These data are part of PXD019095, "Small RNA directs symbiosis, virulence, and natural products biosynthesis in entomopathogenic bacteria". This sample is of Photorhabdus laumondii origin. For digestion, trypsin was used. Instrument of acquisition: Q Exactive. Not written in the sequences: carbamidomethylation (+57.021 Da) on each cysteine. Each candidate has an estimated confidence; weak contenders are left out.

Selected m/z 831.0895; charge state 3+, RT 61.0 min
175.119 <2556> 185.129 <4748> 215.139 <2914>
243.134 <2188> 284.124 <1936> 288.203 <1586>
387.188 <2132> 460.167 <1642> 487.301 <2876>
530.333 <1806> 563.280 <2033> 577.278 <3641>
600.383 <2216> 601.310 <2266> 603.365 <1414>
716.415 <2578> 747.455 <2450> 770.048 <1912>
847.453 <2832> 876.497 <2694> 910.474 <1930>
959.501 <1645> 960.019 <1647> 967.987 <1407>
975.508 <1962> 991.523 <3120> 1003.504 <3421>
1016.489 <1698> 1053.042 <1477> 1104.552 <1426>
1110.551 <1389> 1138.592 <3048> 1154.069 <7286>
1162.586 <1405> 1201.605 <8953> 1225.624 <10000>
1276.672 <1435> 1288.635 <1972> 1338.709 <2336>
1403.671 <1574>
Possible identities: {"AISDVADKESHISFDEFLAVAAR": 0.99}
Modifications: none | Matched intensity: 65% | Bonds covered: 16 of 22 | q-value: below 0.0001 | Species: Photorhabdus laumondii | Neutral mass: 2490.247 Da | Residues the ladder does not order: A1-I2, K8-S10, A19-A22
Fragment annotation: 175.119 y_1; 185.129 b_2; 387.188 b_4; 487.301 y_5; 577.278 b_11^2+; 600.383 y_6; 747.455 y_7; 876.497 y_8; 910.474 y_16^2+; 967.987 y_17^2+; 991.523 y_9; 1003.504 y_18^2+; 1016.489 b_10; 1053.042 y_19^2+; 1110.551 y_20^2+; 1138.592 y_10; 1154.069 y_21^2+; 1201.605 y_22-18^2+; 1225.624 y_11; 1338.709 y_12